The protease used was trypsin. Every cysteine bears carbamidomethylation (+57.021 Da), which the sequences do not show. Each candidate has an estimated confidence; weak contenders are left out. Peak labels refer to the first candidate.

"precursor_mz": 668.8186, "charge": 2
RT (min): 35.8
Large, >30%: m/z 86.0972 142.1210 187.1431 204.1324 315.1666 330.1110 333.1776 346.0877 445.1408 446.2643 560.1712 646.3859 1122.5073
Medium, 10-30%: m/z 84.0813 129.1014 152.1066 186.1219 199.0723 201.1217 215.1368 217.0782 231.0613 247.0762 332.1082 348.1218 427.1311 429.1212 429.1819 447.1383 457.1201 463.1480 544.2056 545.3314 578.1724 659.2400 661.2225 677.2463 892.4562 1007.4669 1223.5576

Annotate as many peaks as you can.
84.0813,Imm-K-NH3
86.0972,Imm-L/I
129.1014,y1-H2O
186.1219,y2-H2O
187.1431,a2
201.1217,int. TV
204.1324,y2
215.1368,b2
231.0613,int. DD
247.0762,int. DM
315.1666,y3-H2O
330.1110,int. DMT-H2O
332.1082,int. TDD
333.1776,y3
346.0877,int. DDD
348.1218,int. DMT
446.2643,y4
447.1383,int. TDDD
463.1480,int. DDMT
545.3314,y5
646.3859,y6
892.4562,y8
1007.4669,y9
1122.5073,y10
1223.5576,y11

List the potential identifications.
* LTDDDMTVIEGK 99%

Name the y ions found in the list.
y2, y3, y4, y5, y6, y8, y9, y10 and y11.

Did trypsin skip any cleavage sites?
No.